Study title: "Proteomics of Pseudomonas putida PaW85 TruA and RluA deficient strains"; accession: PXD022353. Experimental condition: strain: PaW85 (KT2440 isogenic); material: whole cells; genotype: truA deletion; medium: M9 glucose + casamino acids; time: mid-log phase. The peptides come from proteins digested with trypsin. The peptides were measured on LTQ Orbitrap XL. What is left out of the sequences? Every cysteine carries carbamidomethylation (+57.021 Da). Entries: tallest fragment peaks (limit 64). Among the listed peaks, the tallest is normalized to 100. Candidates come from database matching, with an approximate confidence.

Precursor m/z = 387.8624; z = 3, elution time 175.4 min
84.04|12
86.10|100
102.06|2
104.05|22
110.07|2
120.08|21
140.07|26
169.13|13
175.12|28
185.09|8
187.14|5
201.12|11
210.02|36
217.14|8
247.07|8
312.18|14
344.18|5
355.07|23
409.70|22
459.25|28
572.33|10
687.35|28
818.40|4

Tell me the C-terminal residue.
Arginine (R).

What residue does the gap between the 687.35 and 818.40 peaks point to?
Taking the difference yields 131.05, in agreement with methionine (M), residue mass 131.04.

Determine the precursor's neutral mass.
The value is 1160.565 Da, the product of (m/z − 1.00728) and 3.

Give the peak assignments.
m/z 175.12: y1
m/z 312.18: y2
m/z 459.25: y3
m/z 572.33: y4
m/z 687.35: y5
m/z 818.40: y6
m/z 409.70: y6^2+
m/z 344.18: b3
m/z 102.06: a1
m/z 247.07: int(MD)
m/z 84.04: imm(E-H2O)
m/z 86.10: imm(L/I)
m/z 104.05: imm(M)
m/z 110.07: imm(H)
m/z 120.08: imm(F)

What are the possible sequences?
ETLMDIFHR
Match confidence: confident

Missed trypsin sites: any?
Count: 0.

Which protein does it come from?
Glycosyl transferase, group 2 family protein (PP_1793, Q88LY3), residues 38 to 46.

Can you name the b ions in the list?
b3.

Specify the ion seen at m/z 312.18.
m/z 312.18 is due to y2, that is, the last 2 residues (HR), charge 1+.